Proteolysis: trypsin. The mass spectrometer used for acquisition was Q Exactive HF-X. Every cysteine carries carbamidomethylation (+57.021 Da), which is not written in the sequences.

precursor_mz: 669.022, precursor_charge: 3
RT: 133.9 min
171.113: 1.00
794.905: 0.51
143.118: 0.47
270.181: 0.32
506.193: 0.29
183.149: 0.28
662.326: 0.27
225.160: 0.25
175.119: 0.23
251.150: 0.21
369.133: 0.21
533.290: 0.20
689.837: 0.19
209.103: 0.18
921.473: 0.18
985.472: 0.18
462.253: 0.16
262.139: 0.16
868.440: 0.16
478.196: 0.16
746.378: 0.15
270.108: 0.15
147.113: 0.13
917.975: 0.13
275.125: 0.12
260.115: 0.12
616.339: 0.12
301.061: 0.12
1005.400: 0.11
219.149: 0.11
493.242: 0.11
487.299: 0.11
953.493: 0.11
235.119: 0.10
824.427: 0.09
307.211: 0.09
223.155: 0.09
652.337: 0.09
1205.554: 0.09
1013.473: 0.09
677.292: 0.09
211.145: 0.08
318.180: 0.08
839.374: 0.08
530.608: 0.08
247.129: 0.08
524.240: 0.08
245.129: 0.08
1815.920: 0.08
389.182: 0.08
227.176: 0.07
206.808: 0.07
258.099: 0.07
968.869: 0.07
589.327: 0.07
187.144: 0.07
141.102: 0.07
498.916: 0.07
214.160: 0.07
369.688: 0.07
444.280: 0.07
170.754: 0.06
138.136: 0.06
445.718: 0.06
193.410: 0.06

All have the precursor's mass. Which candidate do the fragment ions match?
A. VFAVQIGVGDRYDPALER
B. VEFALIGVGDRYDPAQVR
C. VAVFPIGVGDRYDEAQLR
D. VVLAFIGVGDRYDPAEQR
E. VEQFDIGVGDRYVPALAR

Option: C; peptide: VAVFPIGVGDRYDEAQLR. Matched b and y fragment ions: 4 for A, 2 for B, 11 for C, 2 for D and 2 for E.

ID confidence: very high, 99%
Interpreted peaks:
143.118	a2
171.113	b2
175.119	y1
270.181	b3
318.180	internal AVF
487.299	y4
616.339	y5
689.837	y12++
746.378	y13++
794.905	y14++
868.440	y15++
917.975	y16++
953.493	y17++
1205.554	y10-NH3